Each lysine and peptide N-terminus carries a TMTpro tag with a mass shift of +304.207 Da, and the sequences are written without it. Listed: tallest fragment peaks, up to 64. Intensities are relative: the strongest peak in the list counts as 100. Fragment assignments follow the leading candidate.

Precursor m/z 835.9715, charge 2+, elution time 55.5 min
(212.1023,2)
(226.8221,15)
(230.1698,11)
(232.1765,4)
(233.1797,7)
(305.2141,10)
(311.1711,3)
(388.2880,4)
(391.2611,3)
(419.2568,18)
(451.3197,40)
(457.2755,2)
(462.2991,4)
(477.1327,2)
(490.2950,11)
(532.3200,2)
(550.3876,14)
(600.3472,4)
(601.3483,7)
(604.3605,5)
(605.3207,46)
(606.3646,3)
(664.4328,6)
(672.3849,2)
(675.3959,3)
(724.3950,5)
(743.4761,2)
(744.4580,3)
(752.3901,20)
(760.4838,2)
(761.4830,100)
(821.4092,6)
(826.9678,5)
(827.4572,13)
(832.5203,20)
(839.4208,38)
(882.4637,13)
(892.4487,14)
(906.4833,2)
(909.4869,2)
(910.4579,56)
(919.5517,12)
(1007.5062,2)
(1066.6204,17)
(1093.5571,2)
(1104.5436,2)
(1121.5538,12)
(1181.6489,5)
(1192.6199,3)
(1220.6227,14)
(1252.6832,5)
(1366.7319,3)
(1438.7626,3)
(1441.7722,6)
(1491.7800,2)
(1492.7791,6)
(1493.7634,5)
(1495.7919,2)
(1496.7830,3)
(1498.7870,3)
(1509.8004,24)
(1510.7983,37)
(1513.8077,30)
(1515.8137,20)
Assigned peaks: 451.3197 -> y1 +K, 550.3876 -> y2 +V, 664.4328 -> y3 +N, 761.4830 -> y4 +P, 832.5203 -> y5 +A, 919.5517 -> y6 +S, 1066.6204 -> y7 +F, 1181.6489 -> y8 +D, 1252.6832 -> y9 +A, 419.2568 -> b1 +N, 490.2950 -> b2 +A, 605.3207 -> b3 +D, 752.3901 -> b4 +F, 839.4208 -> b5 +S, 910.4579 -> b6 +A, 1007.5062 -> b7 +P, 1121.5538 -> b8 +N, 1220.6227 -> b9 +V, 743.4761 -> y4-H2O, 744.4580 -> y4-NH3, 821.4092 -> b5-H2O, 892.4487 -> b6-H2O, 391.2611 -> a1, 462.2991 -> a2, 724.3950 -> a4, 882.4637 -> a6, 1093.5571 -> a8, 1192.6199 -> a9, 826.9678 -> parent-H2O++, 827.4572 -> parent-NH3++, 212.1023 -> internal PN, 311.1711 -> internal PNV, 305.2141 -> cleaved tag
Peptide call: NADFSAPNVK (99%)
PTMs: only the fixed ones | Formula: C62[13C]14H121N15[15N]4O22 | Mass error: -0.0 ppm | Share of listed intensity explained: 70% | From protein: DNA topoisomerase (ATP-hydrolyzing) (top6A, Q6MJB7) | Species: Bdellovibrio bacteriovorus | Precursor neutral mass: 1669.928 Da

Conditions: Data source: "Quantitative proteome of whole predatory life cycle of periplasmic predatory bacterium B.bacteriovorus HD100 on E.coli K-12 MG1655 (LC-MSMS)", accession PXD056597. The sample was obtained from Bdellovibrio bacteriovorus HD100. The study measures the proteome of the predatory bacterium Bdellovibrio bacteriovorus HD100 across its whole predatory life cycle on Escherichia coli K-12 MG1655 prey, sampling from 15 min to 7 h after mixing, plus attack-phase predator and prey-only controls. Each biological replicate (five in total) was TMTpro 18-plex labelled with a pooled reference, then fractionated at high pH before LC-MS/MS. Experimental condition: strain: HD100 and K-12 MG1655; material: cell pellet; genotype: wild type; medium: Ca/HEPES buffer. Protease: trypsin. Source instrument: Orbitrap Fusion Lumos.